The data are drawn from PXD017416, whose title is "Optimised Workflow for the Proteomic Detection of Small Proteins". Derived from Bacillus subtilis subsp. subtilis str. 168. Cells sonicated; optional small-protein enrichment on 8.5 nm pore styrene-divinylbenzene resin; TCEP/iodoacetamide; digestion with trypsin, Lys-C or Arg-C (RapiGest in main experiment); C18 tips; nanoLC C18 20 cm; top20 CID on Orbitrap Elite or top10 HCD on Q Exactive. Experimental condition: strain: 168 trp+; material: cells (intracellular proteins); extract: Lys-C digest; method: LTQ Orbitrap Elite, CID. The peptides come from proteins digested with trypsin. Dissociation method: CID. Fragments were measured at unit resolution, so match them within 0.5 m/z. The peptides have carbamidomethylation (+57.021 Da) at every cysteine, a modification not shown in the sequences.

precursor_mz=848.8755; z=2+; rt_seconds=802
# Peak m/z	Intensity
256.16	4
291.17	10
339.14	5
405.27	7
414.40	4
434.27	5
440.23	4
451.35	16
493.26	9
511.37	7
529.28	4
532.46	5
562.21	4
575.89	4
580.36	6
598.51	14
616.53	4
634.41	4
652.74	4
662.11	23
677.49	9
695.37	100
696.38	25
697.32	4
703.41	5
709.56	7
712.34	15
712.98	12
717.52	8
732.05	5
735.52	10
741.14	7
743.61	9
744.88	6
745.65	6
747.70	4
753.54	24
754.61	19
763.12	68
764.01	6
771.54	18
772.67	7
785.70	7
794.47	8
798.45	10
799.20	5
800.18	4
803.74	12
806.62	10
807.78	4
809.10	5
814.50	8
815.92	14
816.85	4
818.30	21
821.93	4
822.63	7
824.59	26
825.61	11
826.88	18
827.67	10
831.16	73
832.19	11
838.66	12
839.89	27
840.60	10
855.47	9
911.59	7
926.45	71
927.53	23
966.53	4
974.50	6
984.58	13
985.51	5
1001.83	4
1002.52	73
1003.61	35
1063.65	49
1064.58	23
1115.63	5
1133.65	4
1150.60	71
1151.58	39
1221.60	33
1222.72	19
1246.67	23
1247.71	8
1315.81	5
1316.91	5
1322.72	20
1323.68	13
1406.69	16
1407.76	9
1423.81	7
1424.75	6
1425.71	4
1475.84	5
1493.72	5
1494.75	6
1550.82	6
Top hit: TATTTASHACPFCSGK (confidence 99%)
Precursor error: +1.2 ppm
Explained intensity: 70%
Cleavages seen: 15 of 15
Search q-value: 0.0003
Taxon: Bacillus subtilis
Precursor neutral mass: 1695.736 Da
Peak labels: 695.37 = y6, 1002.52 = b10, 926.45 = y8, 1150.60 = y10, 763.12 = y14(2+), 1063.65 = y9, 1151.58 = y10+i, 1003.61 = b10+i, 1221.60 = y11, 839.89 = p-H2O(2+), 824.59 = b9-H2O, 696.38 = y6+i, 753.54 = b8-H2O, 662.11 = y12(2+), 927.53 = y8+i, 1246.67 = b12, 1064.58 = y9+i, 1322.72 = y12, 1222.72 = y11+i, 771.54 = b8, 451.35 = y4, 1406.69 = b13, 712.34 = y13(2+), 598.51 = y5, 984.58 = b10-H2O, 1323.68 = y12+i, 825.61 = b9-H2O+i, 798.45 = y15(2+), 291.17 = y3, 855.47 = y7, 677.49 = y6-H2O, 1407.76 = b13+i, 1247.71 = b12+i, 814.50 = a9, 1423.81 = y13, 772.67 = b8+i, 974.50 = a10, 580.36 = y5-H2O, 1550.82 = b15, 1424.75 = y13+i, 1475.84 = b14-H2O, 985.51 = b10-H2O+i, 1493.72 = b14, 532.46 = y9(2+), 434.27 = y4-NH3, 616.53 = b7-H2O, 575.89 = y10(2+), 529.28 = b6-H2O, 256.16 = b3-H2O, 1133.65 = y10-NH3, 634.41 = b7